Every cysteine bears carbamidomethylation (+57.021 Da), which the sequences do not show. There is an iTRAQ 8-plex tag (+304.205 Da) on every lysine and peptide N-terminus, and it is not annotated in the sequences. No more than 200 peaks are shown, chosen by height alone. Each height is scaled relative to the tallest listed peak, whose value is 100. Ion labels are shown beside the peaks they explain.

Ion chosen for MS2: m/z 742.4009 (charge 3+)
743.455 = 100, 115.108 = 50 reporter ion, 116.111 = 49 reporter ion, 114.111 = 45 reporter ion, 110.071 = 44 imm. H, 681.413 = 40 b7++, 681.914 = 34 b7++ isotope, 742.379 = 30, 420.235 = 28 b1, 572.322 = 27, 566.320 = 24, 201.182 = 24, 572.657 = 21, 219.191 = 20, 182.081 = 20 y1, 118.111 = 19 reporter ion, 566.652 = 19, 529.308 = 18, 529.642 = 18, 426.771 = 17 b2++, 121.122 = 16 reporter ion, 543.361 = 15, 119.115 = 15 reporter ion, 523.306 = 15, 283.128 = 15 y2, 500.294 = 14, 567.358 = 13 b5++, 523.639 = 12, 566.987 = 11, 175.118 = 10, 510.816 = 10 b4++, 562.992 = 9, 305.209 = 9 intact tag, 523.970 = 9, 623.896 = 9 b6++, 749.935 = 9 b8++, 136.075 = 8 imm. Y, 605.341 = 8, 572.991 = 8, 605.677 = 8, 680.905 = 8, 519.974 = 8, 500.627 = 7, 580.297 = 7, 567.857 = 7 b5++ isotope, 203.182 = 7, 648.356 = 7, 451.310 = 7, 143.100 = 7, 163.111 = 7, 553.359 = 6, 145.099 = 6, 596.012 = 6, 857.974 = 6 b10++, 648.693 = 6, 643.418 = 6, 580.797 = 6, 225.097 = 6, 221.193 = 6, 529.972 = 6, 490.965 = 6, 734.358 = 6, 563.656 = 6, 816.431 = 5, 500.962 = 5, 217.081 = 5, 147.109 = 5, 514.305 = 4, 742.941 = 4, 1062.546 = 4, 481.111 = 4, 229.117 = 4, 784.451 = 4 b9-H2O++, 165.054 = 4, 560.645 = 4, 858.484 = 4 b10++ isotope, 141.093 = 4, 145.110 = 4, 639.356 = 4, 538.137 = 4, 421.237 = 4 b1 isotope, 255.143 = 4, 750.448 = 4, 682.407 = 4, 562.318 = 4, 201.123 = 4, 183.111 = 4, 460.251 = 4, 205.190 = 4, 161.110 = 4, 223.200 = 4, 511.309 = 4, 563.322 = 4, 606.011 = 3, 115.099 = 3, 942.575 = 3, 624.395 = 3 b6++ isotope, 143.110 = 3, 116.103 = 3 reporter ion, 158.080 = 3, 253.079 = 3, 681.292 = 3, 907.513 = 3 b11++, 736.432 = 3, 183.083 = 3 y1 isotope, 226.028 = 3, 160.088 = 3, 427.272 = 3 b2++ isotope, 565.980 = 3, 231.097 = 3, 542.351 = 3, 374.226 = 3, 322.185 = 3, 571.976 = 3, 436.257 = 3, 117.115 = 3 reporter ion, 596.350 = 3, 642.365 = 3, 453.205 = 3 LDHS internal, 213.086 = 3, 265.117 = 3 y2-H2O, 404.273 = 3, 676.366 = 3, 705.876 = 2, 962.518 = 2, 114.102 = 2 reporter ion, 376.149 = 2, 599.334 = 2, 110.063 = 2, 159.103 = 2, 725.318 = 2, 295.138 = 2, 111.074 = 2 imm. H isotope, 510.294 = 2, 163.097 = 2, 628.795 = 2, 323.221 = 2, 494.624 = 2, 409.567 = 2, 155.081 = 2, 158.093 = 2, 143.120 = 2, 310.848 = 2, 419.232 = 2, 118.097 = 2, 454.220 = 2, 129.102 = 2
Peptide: DKPALLDHSEVETY, probability 99%
Modifications: only the fixed ones
Precursor error: -1.3 ppm
Explained intensity: 39%
Backbone bonds with an ion: 11 of 13
From protein: Peptidase M3A/M3B catalytic domain-containing protein (C7M84_019277, A0A3R7PE80)
Species: Penaeus vannamei
Specificity: one end was not made by the enzyme

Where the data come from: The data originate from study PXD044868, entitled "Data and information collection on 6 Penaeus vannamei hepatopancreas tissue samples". This sample is of Penaeus vannamei origin. Sample details: material: hepatopancreas; treatment: white spot syndrome virus infection; time: 12 h post infection. The digestion used trypsin. MS/MS acquired on Q Exactive HF.